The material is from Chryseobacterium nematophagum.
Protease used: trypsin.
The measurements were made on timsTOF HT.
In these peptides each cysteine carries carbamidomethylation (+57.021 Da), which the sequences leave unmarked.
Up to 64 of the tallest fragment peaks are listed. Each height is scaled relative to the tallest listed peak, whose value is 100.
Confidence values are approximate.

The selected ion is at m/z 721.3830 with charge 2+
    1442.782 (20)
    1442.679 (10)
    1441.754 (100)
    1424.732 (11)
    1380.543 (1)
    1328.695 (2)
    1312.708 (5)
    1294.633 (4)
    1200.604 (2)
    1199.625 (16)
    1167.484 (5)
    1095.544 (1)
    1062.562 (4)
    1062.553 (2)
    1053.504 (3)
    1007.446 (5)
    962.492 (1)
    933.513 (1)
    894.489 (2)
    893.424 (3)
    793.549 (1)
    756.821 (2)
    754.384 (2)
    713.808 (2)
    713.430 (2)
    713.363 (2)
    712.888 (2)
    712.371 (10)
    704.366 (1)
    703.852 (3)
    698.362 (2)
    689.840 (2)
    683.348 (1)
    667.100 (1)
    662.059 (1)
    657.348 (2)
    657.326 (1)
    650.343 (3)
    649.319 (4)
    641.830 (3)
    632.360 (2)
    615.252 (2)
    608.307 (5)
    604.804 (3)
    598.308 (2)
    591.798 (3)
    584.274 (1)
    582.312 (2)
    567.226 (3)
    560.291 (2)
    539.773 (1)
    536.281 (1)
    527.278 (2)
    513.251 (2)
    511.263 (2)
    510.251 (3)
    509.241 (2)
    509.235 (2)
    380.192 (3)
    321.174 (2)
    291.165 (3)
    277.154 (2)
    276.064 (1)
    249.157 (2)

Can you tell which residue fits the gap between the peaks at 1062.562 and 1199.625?
It works out to 137.063, which fits histidine (H) (residue mass 137.059).

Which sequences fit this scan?
ELHEIRPFEGSK
Est. probability: 99%
Alternatives: none

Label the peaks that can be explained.
1199.625 is y10, 712.371 is prec-H2O++, 1312.708 is y11, 1062.562 is y9, 591.798 is y10-NH3++, 291.165 is y3, 604.804 is b10++, 380.192 is b3, 509.235 is b4, 933.513 is y8